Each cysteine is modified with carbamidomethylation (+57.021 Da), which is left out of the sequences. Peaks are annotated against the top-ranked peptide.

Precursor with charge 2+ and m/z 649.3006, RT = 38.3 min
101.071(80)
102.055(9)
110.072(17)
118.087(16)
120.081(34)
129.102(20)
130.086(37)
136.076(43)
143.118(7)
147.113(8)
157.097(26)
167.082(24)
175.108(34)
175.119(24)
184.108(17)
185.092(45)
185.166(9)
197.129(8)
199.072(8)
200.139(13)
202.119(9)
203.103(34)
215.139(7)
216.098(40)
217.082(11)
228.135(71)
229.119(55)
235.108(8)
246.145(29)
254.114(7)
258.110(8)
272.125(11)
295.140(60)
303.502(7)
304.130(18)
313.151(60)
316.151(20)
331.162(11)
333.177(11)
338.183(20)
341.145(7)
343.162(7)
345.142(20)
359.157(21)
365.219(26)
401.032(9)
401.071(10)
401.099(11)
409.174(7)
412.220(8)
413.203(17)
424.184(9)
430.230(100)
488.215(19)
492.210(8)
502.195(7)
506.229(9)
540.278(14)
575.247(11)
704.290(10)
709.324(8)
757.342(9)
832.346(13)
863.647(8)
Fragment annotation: 118.09 is y1; 246.15 is y2; 333.18 is y3; 430.23 is y4; 203.10 is b2; 228.14 is y2-H2O; 229.12 is y2-NH3; 316.15 is y3-NH3; 412.22 is y4-H2O; 413.20 is y4-NH3; 540.28 is y5-H2O; 757.34 is y7-NH3; 185.09 is b2-H2O; 272.13 is b3-H2O; 359.16 is b4-H2O; 506.23 is b5-H2O; 175.11 is a2; 295.14 is int. QPS-H2O; 313.15 is int. QPS; 345.14 is int. SEQ; 409.17 is int. SSFS; 492.21 is int. FSEQ; 101.07 is imm. Q; 102.06 is imm. E; 120.08 is imm. F
Peptide candidates:
1) TTSSFSEQPSQV, 90%
Chemical formula: C54H84N14O23
Theoretical neutral mass: 1296.5834 Da
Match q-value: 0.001
Organism: Schistosoma mansoni
Measured neutral mass: 1296.587 Da
Order taken from the database: S3-Q8

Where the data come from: The analysed material came from Schistosoma mansoni. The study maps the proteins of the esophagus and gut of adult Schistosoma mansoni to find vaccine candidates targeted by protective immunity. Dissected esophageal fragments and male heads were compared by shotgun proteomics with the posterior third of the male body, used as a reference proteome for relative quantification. The sample: material: esophageal fragment; time: adult, 45 days after mouse infection. Enzyme used for proteolysis: trypsin.